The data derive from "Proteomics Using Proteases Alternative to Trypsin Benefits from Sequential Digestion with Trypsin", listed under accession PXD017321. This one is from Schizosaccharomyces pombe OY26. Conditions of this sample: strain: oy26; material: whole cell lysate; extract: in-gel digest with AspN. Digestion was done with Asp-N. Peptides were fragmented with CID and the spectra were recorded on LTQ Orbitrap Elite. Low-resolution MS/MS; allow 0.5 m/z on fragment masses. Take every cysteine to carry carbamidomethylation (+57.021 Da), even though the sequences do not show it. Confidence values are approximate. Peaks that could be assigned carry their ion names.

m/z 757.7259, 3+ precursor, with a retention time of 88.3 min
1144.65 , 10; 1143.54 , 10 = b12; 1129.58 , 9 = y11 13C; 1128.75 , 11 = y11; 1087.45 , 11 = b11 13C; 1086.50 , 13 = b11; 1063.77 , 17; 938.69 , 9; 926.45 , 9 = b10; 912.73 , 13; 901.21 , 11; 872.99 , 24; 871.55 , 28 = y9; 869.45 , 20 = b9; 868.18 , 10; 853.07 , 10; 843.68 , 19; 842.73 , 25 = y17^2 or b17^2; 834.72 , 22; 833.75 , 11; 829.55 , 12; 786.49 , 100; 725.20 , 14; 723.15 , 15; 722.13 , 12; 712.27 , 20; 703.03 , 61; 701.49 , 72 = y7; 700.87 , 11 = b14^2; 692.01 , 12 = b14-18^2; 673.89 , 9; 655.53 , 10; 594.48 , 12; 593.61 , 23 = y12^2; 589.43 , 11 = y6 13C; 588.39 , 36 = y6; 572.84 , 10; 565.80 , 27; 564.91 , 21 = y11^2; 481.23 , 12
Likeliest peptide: DSGARTLPAGCGPCIGLGTGLLK
Certainty: high, 90%
Molecular formula: C95H163N29O31S2; Monoisotopic mass: 2270.1511 Da; Mass error: +2.1 ppm; Explained intensity: 41%; Protein's organism: Schizosaccharomyces pombe; Measured neutral mass: 2270.156 Da